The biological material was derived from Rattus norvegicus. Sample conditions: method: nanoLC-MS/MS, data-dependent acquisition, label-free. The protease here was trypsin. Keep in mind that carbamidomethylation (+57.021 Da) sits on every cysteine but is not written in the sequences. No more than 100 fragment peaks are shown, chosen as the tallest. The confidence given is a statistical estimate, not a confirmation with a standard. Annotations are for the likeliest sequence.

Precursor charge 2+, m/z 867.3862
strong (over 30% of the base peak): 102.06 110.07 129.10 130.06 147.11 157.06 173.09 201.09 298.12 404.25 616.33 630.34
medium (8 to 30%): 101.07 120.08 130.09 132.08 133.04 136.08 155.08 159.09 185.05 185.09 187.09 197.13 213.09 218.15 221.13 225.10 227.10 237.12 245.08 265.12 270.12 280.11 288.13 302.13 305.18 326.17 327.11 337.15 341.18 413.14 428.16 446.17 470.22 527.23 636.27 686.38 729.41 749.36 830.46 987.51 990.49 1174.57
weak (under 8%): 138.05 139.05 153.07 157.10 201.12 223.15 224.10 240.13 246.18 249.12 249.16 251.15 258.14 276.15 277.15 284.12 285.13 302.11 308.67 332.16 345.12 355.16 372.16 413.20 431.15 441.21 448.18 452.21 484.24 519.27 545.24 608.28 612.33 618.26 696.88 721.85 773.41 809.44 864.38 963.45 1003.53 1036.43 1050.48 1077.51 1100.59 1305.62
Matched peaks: 147.11 -> y1 +K; 218.15 -> y2 +A; 305.18 -> y3 +S; 404.25 -> y4 +V; 630.34 -> y6 +PE; 729.41 -> y7 +V; 830.46 -> y8 +T; 990.49 -> y9 +C; 1077.51 -> y10 +S; 1174.57 -> y11 +P; 431.15 -> b3 +EWD; 129.10 -> y1-H2O; 130.09 -> y1-NH3; 201.12 -> y2-NH3; 612.33 -> y6-H2O; 298.12 -> b2-H2O; 413.14 -> b3-H2O; 102.06 -> a1; 288.13 -> a2; 240.13 -> internal-VSA-H2O; 258.14 -> internal-VSA; 326.17 -> internal-VPE; 327.11 -> internal-PSC-H2O; 345.12 -> internal-PSC; 413.20 -> internal-PEVS; 446.17 -> internal-PSCT; 448.18 -> internal-SCTV; 484.24 -> internal-PEVSA; 545.24 -> internal-PSCTV; 133.04 -> imm(C(cam)); 159.09 -> imm(W)
Best candidate: EWDEPSCTVPEVSAK (99%)
Mods: only the fixed ones; Elemental formula: C74H112N18O28S; Calculated mass: 1732.7614 Da; Mass error: -2.1 ppm; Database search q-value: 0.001; Protein match: Secreted and transmembrane 1B (Sectm1b, E9PTB4); Organism: Rattus norvegicus; Measured neutral mass: 1732.758 Da; Order taken from the database: E1-D3, P10-E11